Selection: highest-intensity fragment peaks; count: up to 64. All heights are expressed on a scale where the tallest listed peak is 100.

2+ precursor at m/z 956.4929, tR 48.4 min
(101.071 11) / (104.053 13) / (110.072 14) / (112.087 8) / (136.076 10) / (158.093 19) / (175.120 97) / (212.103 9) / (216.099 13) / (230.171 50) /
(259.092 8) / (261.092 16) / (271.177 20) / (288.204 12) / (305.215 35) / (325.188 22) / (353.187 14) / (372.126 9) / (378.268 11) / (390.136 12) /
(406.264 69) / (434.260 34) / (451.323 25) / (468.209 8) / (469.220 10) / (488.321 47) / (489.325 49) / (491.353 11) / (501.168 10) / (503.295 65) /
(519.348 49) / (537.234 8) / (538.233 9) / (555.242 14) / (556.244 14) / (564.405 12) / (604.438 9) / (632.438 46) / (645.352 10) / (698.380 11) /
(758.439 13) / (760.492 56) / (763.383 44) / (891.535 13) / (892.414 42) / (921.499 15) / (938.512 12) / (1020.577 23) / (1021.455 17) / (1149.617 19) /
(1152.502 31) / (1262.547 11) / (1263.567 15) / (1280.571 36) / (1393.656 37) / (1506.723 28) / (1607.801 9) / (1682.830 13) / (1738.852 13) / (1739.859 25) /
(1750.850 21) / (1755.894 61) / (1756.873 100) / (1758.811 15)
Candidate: (+304.21)-TLLQMEEMESQIR
ID confidence: fairly confident, 90%
PTMs: a TMTpro tag on the N-terminus
Error: -2.8 ppm
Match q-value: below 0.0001
Species: Mus musculus
Measured neutral mass: 1910.971 Da
Order taken from the database: M8-E9, S10-Q11
Assigned peaks: immonium Q (101.071), immonium M (104.053), immonium R-NH3 (112.087), y(1)-NH3 (158.093), y(1) (175.120), SQ internal (216.099), EE internal (259.092), ME internal (261.092), y(2)-NH3 (271.177), y(2) (288.204), cleaved tag (305.215), MEE-H2O internal (372.126), a(1) (378.268), MEE internal (390.136), b(1) (406.264), a(2) (491.353), y(4) (503.295), b(2) (519.348), a(3) (604.438), b(3) (632.438), b(4) (760.492), y(6) (763.383), b(5) (891.535), y(7) (892.414), b(6) (1020.577), y(8) (1021.455), b(7) (1149.617), y(9) (1152.502), y(10)-H2O (1262.547), y(10) (1280.571), y(11) (1393.656), y(12) (1506.723)

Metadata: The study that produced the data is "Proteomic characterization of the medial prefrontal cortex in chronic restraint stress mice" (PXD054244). The sample originates from Mus musculus. Recorded for this sample: material: medial prefrontal cortex. The digest was prepared with trypsin. MS/MS acquired on Orbitrap Fusion Lumos.